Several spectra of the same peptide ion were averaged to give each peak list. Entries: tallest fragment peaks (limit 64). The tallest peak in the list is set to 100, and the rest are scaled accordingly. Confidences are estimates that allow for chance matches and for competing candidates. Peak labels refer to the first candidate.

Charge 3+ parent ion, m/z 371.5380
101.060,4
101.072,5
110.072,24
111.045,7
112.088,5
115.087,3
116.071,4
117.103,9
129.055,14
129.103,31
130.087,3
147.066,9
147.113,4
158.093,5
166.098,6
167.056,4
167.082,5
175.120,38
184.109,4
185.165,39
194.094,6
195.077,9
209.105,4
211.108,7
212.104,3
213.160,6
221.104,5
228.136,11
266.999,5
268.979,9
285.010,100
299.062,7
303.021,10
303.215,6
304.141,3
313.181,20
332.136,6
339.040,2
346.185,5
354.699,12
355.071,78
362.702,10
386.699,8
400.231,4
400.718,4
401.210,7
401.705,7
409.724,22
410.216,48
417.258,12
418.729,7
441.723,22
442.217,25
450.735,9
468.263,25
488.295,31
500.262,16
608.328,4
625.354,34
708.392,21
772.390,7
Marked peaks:
ion	m/z
y1 +R	175.120
y2 +K	303.215
y3 +N	417.258
y4 +A	488.295
y5 +H	625.354
y5^2+	313.181
y6 +M(+15.99)	772.390
y6^2+	386.699
y8^2+ +VQ	500.262
b2 +IV	213.160
y1-NH3	158.093
y3-NH3	400.231
y5-NH3	608.328
y6-CH4SO	708.392
y6-CH4SO^2+	354.699
y7-NH3^2+	442.217
y8-CH4SO^2+	468.263
a2	185.165
Q immonium	101.072
H immonium	110.072
R-NH3 immonium	112.088
Peptide matches:
  IVQM(+15.99)HANKR 99%
Modified residues: oxidation on M4
Chemical formula: C46H81N17O13S
Theoretical neutral mass: 1111.5920 Da
Bonds covered: 8 of 8
Protein's organism: Escherichia coli

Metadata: Sample source (organism): Escherichia coli. Fragmentation was done with HCD.